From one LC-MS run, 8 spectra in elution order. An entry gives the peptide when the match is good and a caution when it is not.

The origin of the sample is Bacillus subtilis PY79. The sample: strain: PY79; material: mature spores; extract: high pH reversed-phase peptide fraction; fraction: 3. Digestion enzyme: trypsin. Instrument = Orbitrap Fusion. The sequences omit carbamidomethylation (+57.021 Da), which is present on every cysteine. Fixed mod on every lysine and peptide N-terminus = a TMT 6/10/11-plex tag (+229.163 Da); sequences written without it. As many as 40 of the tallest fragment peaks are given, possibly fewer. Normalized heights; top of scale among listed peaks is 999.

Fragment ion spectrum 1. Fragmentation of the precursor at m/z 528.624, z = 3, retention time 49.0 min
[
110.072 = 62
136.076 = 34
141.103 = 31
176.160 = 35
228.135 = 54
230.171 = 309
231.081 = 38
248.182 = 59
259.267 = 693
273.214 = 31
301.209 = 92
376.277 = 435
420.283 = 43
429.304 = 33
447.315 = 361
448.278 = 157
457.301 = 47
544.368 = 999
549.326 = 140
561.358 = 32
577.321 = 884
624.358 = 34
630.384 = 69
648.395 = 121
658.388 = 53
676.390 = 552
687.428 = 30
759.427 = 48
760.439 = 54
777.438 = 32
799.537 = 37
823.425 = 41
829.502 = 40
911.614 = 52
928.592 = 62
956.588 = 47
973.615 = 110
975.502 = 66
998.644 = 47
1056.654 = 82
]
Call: AFEVM[+15.9949]TDPAK as its M+1 isotope
Confidence: firm
Ions assigned:
- y3, 544.368
- b3, 577.321
- b4, 676.390
- y1, 376.277
- y2, 447.315
- cleaved tag, 230.171
- b2, 448.278
- a3, 549.326
- a4, 648.395
- b1, 301.209
- b7-64, 975.502
- y5, 760.439
- b5-64, 759.427
- a2, 420.283
- b5, 823.425
- y2-18, 429.304
- a1, 273.214

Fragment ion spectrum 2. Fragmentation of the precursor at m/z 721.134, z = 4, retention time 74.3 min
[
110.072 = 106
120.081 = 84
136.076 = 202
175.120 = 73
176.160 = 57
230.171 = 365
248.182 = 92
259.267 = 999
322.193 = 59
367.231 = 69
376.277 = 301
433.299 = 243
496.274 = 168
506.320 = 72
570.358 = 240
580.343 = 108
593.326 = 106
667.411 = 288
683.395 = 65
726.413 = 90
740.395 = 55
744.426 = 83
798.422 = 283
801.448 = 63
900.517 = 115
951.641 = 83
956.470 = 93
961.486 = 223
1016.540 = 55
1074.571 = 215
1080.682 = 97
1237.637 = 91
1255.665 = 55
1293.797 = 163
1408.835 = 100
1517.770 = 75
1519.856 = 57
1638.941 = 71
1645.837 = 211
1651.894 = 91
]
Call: HEPFTNFQDQN[+0.9840]NVEAFKK
Confidence: tentative
Other contenders: HEPFTN[+0.9840]FQDQNNVEAFKK - tentative; HEPFTNFQDQNN[+0.9840]VEAFKK - speculative
The fragments leave the site open.
Ions assigned (top candidate):
- cleaved tag, 230.171
- y1, 376.277
- b2, 496.274
- y7, 1293.797
- b3, 593.326
- imm. H, 110.072
- y8, 1408.835
- y5, 1080.682
- imm. F, 120.081
- y4, 951.641
- b1, 367.231
- y9-17, 1519.856
- b4, 740.395

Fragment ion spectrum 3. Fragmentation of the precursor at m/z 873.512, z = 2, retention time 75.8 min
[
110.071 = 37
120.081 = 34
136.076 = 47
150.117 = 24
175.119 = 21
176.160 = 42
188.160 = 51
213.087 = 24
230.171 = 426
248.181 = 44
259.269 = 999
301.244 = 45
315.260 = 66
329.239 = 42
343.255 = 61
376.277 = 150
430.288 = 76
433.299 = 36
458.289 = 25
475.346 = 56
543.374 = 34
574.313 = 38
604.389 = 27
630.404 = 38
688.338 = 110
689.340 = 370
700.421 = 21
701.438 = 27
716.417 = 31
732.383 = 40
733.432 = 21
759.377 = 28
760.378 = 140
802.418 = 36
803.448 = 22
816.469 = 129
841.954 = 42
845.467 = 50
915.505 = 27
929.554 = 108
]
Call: ISLSADPVEEVK as its M+1 isotope
Confidence: firm
Ions assigned:
- cleaved tag, 230.171
- y1, 376.277
- b6, 816.469
- y6, 929.554
- b2, 430.288
- a1, 315.260
- b1, 343.255
- y2, 475.346
- b4, 630.404
- b3, 543.374
- b5, 701.438
- y3, 604.389
- y4, 733.432

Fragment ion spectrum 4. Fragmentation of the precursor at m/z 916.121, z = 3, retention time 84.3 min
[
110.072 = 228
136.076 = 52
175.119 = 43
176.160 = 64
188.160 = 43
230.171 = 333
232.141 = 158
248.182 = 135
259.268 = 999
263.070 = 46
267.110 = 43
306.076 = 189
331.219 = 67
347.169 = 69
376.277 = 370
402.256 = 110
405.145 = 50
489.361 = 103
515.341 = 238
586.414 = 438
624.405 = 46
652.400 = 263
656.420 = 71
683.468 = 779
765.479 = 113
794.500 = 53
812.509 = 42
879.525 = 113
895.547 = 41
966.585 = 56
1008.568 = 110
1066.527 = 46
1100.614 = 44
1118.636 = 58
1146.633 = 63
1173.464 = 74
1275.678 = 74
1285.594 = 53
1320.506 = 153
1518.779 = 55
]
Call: TALHLNEHEWGFVQVEYDDGR as its M+2 isotope
Confidence: good
Ions assigned:
- cleaved tag, 230.171
- b4, 652.400
- b3, 515.341
- imm. H, 110.072
- y2, 232.141
- b5, 765.479
- b6, 879.525
- b7, 1008.568
- b2, 402.256
- y3, 347.169
- b1, 331.219
- imm. Y, 136.076
- a4, 624.405
- y1, 175.119

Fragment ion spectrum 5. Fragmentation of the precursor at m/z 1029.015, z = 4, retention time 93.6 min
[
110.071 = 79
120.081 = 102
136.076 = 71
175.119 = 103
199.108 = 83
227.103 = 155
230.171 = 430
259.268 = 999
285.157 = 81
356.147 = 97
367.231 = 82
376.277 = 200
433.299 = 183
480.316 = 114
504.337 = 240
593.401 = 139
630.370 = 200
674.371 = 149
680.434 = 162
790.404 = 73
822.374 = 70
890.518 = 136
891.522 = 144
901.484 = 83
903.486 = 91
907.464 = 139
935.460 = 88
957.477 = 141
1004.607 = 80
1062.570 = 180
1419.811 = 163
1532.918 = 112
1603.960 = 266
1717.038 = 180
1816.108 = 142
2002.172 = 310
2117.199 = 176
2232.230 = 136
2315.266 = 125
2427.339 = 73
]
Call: HLISPNLTESPFGGCLLSENEEVSVM[+15.9949]LNEEDHIR as its M+2 isotope
Confidence: tentative
Ions assigned:
- cleaved tag, 230.171
- b4, 680.434
- b6, 891.522
- b3, 593.401
- b2, 480.316
- y1, 175.119
- imm. F, 120.081
- b1, 367.231
- b7, 1004.607
- imm. H, 110.071

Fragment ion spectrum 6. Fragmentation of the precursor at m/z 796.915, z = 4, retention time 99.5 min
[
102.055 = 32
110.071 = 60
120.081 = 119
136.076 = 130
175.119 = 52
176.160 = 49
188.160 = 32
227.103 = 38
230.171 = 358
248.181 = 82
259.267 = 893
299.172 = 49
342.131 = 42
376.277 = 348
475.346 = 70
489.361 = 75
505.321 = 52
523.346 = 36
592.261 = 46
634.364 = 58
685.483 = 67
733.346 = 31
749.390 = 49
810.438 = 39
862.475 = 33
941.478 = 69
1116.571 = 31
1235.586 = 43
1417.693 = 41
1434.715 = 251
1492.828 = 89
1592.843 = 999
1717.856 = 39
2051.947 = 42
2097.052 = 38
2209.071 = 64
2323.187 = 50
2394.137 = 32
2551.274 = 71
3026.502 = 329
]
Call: WYGESYEKTDEVLEIIDEEK plus a sodium ion in place of a proton (+21.982 Da), site not determined
Confidence: tentative
Ions assigned:
- cleaved tag, 230.171
- y1, 376.277
- imm. Y, 136.076
- b17, 2551.274
- y3, 634.364
- y2, 505.321
- y4, 749.390
- b10, 1717.856
- y5, 862.475
- imm. E, 102.055

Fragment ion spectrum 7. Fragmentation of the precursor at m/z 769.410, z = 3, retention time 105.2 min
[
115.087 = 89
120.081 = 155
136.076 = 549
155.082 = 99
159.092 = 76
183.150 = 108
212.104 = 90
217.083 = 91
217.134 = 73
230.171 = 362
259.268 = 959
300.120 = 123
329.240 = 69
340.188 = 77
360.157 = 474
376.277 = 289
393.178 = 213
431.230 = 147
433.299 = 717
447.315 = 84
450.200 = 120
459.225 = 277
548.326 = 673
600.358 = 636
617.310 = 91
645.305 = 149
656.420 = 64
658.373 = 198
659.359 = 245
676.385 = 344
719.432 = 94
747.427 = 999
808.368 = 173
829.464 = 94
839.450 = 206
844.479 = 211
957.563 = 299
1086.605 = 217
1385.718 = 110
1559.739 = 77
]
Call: VVGDFPIETDTLVIGAGPGGY
Confidence: good
Ions assigned:
- b5, 747.427
- b4, 600.358
- imm. Y, 136.076
- DFP internal, 360.157
- cleaved tag, 230.171
- b7, 957.563
- b8, 1086.605
- y4, 393.178
- b6, 844.479
- imm. F, 120.081
- y5, 450.200
- b11-18, 1385.718
- a5, 719.432
- GPG internal, 212.104
- PIE internal, 340.188
- b1, 329.240

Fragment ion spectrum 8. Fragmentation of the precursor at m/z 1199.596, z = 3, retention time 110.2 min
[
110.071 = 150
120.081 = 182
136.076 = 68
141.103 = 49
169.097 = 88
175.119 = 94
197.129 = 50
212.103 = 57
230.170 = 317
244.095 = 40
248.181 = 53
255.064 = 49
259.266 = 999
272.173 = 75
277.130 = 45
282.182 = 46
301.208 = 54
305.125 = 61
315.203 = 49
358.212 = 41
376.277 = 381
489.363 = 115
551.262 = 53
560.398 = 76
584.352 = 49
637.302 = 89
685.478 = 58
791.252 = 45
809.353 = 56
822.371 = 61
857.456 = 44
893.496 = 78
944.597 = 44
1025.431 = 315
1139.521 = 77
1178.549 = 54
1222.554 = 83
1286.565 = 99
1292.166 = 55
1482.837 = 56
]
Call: YEDGDTDLM[+15.9949]IPAIVTDEEYATISDMAIK as its M+3 isotope
Confidence: good
Ions assigned:
- y1, 376.277
- cleaved tag, 230.170
- b7, 1025.431
- y2, 489.363
- b3, 637.302
- y6, 893.496
- y3, 560.398
- imm. Y, 136.076
- b5, 809.353
- IPA internal, 282.182